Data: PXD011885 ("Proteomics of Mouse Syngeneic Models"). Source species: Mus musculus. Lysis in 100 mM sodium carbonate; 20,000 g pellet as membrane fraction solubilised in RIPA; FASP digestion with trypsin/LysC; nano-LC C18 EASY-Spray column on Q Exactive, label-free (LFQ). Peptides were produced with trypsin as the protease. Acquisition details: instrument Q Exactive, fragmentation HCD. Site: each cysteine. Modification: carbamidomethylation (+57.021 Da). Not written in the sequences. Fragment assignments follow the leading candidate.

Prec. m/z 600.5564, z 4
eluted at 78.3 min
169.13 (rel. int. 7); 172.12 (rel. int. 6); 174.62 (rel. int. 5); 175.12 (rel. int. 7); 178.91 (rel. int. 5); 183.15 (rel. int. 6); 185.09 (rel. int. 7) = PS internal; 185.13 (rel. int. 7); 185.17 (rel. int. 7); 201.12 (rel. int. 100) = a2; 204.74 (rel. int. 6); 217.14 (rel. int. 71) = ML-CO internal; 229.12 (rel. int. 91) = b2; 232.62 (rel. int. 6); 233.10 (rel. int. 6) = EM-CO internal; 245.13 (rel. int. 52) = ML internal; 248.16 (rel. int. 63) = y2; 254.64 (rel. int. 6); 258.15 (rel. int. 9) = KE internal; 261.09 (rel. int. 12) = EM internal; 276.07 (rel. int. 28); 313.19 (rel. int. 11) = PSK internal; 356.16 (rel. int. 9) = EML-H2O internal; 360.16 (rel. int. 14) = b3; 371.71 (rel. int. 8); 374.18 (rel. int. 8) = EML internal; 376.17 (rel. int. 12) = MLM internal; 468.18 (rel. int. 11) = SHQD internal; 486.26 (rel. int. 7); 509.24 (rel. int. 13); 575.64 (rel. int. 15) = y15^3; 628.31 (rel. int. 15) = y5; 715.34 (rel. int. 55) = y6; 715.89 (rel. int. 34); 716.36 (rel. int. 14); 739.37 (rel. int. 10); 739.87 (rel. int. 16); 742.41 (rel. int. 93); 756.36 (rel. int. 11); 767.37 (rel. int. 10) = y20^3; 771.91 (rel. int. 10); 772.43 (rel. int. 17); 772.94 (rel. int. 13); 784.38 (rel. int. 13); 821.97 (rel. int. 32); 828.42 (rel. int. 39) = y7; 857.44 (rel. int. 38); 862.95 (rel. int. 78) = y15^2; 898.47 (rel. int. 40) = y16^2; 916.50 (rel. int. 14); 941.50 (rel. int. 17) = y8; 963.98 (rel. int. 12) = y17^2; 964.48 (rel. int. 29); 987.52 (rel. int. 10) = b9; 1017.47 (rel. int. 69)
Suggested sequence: VEMLMAPSKEQDVLLSHQDTK
P(correct): 99%
Other possibilities: none in contention
Molecular formula: C102H171N27O35S2 | Matched intensity: 59% | Bonds covered: 12 of 20 | Residues the ladder does not order: P7-K9, E10-V13, H17-D19, T20-K21